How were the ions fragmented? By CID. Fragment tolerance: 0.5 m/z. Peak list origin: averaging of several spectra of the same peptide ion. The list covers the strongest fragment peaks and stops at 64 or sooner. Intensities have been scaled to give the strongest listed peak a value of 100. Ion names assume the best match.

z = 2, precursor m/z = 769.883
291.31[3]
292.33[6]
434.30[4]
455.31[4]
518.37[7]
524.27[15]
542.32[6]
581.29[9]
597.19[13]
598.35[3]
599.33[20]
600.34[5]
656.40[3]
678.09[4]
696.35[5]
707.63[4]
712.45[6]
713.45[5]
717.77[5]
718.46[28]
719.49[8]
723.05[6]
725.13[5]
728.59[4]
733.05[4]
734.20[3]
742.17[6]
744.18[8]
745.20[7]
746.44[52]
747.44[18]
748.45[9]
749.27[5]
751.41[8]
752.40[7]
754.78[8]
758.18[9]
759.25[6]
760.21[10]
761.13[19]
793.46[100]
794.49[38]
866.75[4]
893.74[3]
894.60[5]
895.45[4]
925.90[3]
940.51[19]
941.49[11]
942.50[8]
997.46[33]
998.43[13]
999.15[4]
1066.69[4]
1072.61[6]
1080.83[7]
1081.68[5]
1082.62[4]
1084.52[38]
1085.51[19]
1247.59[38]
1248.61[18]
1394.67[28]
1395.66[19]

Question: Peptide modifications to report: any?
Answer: Yep: an iTRAQ 4-plex tag on the N-terminus and carbamidomethylation on C9.

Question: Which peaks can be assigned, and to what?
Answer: 434.30 = y3 | 597.19 = y4 | 696.35 = y5 | 793.46 = y6 | 940.51 = y7 | 997.46 = y8 | 1084.52 = y9 | 1247.59 = y10 | 292.33 = b1 | 455.31 = b2 | 542.32 = b3 | 599.33 = b4 | 746.44 = b5 | 942.50 = b7 | 524.27 = b3-H2O | 581.29 = b4-H2O | 718.46 = a5 | 761.13 = p-H2O++ | 598.35 = y4 M+1 | 600.34 = b4 M+1 | 747.44 = b5 M+1 | 794.49 = y6 M+1 | 941.49 = y7 M+1 | 998.43 = y8 M+1 | 1085.51 = y9 M+1 | 1248.61 = y10 M+1

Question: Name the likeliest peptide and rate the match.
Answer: [iTRAQ4plex]-FYSGFPVYC[Carbamidomethyl]VR
Conf.: 0.99